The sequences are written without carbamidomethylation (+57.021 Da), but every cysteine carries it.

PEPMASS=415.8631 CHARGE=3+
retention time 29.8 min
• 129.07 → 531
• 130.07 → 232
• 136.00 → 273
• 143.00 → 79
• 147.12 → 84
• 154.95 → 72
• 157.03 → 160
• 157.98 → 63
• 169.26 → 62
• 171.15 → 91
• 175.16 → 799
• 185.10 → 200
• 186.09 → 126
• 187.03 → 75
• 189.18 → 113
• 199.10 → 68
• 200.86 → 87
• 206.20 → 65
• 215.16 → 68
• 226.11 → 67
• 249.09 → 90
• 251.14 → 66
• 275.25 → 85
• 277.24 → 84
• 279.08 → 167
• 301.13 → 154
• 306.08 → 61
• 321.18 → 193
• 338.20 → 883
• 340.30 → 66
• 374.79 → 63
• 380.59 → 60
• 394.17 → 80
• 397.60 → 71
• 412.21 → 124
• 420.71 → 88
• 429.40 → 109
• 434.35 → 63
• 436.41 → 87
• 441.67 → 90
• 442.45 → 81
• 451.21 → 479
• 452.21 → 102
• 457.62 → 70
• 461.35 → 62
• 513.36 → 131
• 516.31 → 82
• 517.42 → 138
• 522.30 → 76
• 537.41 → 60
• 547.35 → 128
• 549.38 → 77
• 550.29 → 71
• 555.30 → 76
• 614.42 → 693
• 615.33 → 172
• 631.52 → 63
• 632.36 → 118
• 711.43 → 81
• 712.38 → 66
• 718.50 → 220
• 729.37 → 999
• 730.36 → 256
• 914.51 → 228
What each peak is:
729.37: y5
338.20: y2
175.16: y1
614.42: y4
451.21: y3
136.00: imm Y
730.36: y5 isotope
914.51: y7
185.10: b2-H2O
321.18: y2-NH3
615.33: y4 isotope
513.36: y8-H2O++
632.36: b6
429.40: y6++
452.21: y3 isotope
522.30: y8++
434.35: y3-NH3
Sequence: DSEGKDYLYR
Confidence in the match: 99%
Alternative assignments: none close
Mods: none | Calculated mass: 1244.5673 Da | Precursor mass error: +0.1 ppm | Explained intensity: 55% | Bonds covered: 8 of 9 | Measured neutral mass: 1244.567 Da | Residues whose order the peaks leave open: D1-S2

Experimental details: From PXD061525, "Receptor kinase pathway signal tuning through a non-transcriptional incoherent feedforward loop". The sample was prepared from Arabidopsis thaliana. Sample conditions: treatment: CLE45 peptide; material: roots; dose: 20 nM; time: 3 h treatment; extract: anti-GFP immunoprecipitate, gel lane 15-250 kDa. Proteins were subjected to digestion with trypsin. Instrument of acquisition: Orbitrap Fusion. Low-resolution MS/MS; allow 0.5 m/z on fragment masses.